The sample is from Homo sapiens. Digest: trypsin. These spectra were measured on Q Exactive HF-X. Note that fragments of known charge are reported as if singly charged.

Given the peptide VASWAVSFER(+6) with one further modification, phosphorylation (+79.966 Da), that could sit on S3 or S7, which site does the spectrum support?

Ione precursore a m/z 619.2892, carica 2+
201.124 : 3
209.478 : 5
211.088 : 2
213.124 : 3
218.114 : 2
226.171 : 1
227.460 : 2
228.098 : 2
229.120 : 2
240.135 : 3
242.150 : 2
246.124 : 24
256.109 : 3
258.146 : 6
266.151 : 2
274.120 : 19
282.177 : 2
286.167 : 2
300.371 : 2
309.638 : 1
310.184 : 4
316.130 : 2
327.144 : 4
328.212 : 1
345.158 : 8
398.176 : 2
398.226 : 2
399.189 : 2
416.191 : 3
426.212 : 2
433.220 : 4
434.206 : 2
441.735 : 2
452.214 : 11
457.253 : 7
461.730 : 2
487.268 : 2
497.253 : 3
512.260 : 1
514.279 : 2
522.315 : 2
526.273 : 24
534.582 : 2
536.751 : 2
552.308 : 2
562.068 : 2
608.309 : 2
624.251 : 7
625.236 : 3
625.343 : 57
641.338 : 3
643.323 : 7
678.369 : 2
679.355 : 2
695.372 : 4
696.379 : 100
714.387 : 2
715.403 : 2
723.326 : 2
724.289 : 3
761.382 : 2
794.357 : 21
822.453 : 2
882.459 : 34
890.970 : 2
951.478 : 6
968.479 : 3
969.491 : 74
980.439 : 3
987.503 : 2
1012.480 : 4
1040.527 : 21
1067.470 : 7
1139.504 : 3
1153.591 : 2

The modification must be on S7, not on S3, to fit b3 at 258.146, y4 at 624.251 and y6 at 794.357. Site assignment: S7 (VASWAVS(ph)FER(+6)).

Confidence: 0.99
Assignments:
696.379: y6-H3PO4
969.491: y8-H3PO4
625.343: y5-H3PO4
882.459: y7-H3PO4
246.124: internal SW-CO
526.273: y4-H3PO4
794.357: y6
1040.527: y9-H3PO4
274.120: internal SW
345.158: internal ASW
1067.470: y8
457.253: y3
624.251: y4
258.146: b3
327.144: internal ASW-H2O
310.184: y2
240.135: b3-H2O
256.109: internal SW-H2O
497.253: b5-H2O
980.439: y7
723.326: y5
426.212: b4-H2O
441.735: y7-H3PO4²⁺